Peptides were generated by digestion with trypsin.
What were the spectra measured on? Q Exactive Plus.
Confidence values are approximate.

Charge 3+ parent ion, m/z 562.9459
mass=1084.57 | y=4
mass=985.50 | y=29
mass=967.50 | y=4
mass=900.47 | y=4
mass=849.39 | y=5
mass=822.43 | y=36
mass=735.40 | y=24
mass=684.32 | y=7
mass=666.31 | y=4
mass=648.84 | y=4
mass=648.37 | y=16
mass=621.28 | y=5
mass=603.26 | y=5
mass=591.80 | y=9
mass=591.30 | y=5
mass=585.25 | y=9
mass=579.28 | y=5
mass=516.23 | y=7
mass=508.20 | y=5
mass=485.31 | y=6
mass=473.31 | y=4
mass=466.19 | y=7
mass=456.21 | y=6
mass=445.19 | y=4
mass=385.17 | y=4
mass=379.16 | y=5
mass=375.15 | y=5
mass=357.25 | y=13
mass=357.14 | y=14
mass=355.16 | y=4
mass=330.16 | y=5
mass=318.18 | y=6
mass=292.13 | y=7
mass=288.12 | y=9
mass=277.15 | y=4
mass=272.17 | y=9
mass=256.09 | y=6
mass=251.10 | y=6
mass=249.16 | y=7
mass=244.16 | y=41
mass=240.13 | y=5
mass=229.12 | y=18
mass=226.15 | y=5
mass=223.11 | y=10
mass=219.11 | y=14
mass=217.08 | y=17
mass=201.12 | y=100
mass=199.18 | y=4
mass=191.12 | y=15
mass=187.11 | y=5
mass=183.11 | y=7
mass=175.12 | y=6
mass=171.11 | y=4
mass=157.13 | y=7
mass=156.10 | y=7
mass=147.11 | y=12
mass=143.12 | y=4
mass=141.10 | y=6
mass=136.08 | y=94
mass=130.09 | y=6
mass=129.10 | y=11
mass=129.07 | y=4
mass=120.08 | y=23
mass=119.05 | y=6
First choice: DITDASVYSSYQLPK
Match probability: 0.99
PTMs: none | Monoisotopic mass: 1685.8148 Da | Mass error: +0.6 ppm | Share of listed intensity explained: 70% | Backbone bonds with an ion: 13 of 14
Peaks accounted for:
y1-H2O 129.10
y1-NH3 130.09
imm Y 136.08
y1 147.11
int. SV 187.11
a2 201.12
int. TD 217.08
int. YS-CO 223.11
y2-H2O 226.15
b2 229.12
y2 244.16
int. YS 251.10
int. TDA 288.12
int. YQ 292.13
b3 330.16
y3 357.25
int. TDAS 375.15
int. SYQ 379.16
b4 445.19
int. SSYQ 466.19
y4 485.31
b5 516.23
b6-H2O 585.25
b6 603.26
y5 648.37
b7-H2O 684.32
y6 735.40
y7 822.43
y8-H2O 967.50
y8 985.50
y9 1084.57